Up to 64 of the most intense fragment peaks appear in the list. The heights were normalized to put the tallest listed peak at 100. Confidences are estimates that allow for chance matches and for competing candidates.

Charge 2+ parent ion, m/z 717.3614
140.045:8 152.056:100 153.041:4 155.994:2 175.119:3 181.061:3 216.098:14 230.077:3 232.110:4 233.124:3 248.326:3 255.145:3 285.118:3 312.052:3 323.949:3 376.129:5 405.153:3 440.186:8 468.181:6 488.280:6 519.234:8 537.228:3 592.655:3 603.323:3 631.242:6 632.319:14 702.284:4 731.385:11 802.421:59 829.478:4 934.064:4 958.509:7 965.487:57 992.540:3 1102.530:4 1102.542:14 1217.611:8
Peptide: SQC(cam)VELIDNINK selected as M+1, 75% or other, 25%
Measured neutral mass: 1432.708 Da (M+1 peak)
Labelled peaks: 216.098 (b2) | 376.129 (b3) | 488.280 (y4) | 829.478 (y7) | 958.509 (y8) | 1217.611 (y10)

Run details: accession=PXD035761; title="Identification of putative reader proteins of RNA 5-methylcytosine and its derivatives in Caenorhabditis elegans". The sample under study is from Caenorhabditis elegans. Whole-worm lysate pulldown with biotinylated modified RNA baits; TCEP reduction, iodoacetamide alkylation, Lys-C/trypsin digestion, C18 desalting; nano RP-LC (50 cm EASY-Spray C18, 4 h gradient) on Q Exactive, DDA top-15 HCD; MaxQuant, iBAQ. The sample: material: whole worm lysate, RNA bait pulldown; time: gravid adult; medium: NGM plates with E. coli HB101. The digest was prepared with trypsin. The mass spectrometer was Q Exactive. Processing: isotope clusters collapsed and converted to charge 1; other peaks left as measured.